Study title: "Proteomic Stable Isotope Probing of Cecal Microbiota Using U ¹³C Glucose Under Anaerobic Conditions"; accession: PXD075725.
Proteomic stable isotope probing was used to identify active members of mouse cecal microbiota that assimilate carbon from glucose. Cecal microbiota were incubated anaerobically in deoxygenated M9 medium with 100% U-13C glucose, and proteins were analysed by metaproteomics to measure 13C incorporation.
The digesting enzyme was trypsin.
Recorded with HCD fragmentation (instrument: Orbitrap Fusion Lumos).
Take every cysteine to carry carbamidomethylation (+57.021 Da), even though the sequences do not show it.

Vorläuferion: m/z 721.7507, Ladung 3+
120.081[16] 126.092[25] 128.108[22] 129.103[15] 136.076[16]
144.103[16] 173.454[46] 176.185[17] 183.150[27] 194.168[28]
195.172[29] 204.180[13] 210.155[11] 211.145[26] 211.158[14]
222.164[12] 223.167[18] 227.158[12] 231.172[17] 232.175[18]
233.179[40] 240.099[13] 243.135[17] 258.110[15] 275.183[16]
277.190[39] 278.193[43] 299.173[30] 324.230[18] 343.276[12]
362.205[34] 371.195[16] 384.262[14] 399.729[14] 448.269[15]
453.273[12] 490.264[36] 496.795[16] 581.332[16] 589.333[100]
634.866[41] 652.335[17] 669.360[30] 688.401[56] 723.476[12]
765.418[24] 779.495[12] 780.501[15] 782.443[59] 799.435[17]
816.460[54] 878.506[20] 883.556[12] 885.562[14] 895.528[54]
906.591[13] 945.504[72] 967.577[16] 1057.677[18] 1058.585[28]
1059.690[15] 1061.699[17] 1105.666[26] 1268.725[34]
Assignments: {"y4": 362.205, "y5 +Q": 490.264, "y6 +V": 589.333, "y7 +V": 688.401, "y8 +Q": 816.460, "y9 +E": 945.504, "y10 +L": 1058.585, "y12 +PL": 1268.725, "y12(2+)": 634.866, "b3 +IAN": 299.173, "b6 +IQE": 669.360, "b7 +I": 782.443, "b8 +L": 895.528, "b10 +PL": 1105.666, "y1-H2O": 129.103, "y8-NH3": 799.435, "y8-H2O(2+)": 399.729, "b6-NH3": 652.335, "b7-NH3": 765.418, "b8-NH3": 878.506, "internal LP-CO": 183.150, "internal LP": 211.145, "internal QE-H2O": 240.099, "internal EI": 243.135, "internal QE": 258.110, "internal ILP": 324.230, "internal IQE": 371.195, "internal EILP": 453.273, "internal PLLEQ": 581.332}
Rank 1: IANIQEILPLLEQVVQSGAK
Probability: 99%
Could also be: none found
PTMs: none
Theoretical neutral mass: 2162.2311 Da
Intensity explained: 58%
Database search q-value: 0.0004
Neutral mass: 2162.230 Da